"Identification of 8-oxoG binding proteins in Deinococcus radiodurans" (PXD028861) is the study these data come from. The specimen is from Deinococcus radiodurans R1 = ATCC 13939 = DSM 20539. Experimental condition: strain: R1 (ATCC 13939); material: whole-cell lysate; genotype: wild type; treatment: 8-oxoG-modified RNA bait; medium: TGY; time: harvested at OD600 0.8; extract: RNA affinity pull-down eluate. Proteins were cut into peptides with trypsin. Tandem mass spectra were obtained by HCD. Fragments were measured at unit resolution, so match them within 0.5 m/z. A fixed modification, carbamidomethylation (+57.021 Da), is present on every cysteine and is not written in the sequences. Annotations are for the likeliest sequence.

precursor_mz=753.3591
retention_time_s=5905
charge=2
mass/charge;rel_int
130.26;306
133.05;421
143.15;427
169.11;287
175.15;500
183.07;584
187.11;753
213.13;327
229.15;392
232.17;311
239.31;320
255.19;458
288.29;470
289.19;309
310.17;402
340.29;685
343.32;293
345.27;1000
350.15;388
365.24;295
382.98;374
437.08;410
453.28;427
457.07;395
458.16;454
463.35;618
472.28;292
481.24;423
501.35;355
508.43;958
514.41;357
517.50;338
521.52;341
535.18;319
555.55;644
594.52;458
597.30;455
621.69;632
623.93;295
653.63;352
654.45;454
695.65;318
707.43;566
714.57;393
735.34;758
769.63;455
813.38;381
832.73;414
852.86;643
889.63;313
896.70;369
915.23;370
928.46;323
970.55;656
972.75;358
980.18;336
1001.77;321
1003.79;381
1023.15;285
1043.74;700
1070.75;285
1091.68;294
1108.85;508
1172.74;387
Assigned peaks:
175.15: y1 +R
288.29: y2 +I
345.27: y3 +G
508.43: y4 +Y
621.69: y5 +L
896.70: y7 +QM(ox)
1043.74: y8 +F
1172.74: y9 +E
187.11: b2 +DA
463.35: b4 +FE
169.11: b2-H2O
Top hit: DAFEFQM(ox)LYGIR
ID confidence: near certain
Modified residues: oxidation on M7 | Precursor mass error: +1.1 ppm | Cleavages seen: 9 of 11 | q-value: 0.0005 | Protein: Proline dehydrogenase (DR_0814, Q9RW55) | Precursor neutral mass: 1504.704 Da | Stretches of unproven order: D1-A2, Q6-M7